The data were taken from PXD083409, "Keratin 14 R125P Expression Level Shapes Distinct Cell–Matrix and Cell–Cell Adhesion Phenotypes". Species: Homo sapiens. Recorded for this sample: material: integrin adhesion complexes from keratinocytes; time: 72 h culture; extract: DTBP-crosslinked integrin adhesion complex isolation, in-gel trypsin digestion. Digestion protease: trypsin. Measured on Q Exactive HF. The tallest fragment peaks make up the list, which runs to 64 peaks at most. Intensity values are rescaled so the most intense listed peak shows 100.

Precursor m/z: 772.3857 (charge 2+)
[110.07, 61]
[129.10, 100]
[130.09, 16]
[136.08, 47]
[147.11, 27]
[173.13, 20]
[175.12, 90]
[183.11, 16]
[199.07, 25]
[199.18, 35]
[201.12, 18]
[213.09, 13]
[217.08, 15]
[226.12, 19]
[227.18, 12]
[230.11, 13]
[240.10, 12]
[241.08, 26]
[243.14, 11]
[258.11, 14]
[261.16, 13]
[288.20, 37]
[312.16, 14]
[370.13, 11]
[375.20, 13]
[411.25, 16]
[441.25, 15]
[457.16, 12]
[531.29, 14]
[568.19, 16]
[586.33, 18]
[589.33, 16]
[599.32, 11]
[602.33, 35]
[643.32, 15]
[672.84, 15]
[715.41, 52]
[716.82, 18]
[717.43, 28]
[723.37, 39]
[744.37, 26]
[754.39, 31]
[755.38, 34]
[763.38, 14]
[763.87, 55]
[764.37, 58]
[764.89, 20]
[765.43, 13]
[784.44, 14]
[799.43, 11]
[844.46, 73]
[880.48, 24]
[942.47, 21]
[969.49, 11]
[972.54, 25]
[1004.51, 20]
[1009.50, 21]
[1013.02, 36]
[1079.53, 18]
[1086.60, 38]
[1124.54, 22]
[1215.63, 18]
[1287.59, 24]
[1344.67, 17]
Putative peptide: [Gln->pyro-Glu]-QEESEQIKTLNNK (confidence 0.99)
Modified residues: cyclisation to pyroglutamate on the N-terminus
Chemical formula: C64H106N18O26
From protein: Keratin, type II cytoskeletal 7 (KRT7, P08729)
Residues the ladder does not order: Q1-E2, E5-I7, T9-L10
Fragment matches:
y1-H2O: 129.10
y1-NH3: 130.09
y1: 147.11
a2: 213.09
b2: 241.08
y2-H2O: 243.14
y2: 261.16
b3: 370.13
y3: 375.20
b4: 457.16
b5-H2O: 568.19
y5: 589.33
y6: 717.43
precursor-H2O^2+: 763.38
precursor-NH3^2+: 763.87
precursor-NH3^2+ isotope: 764.37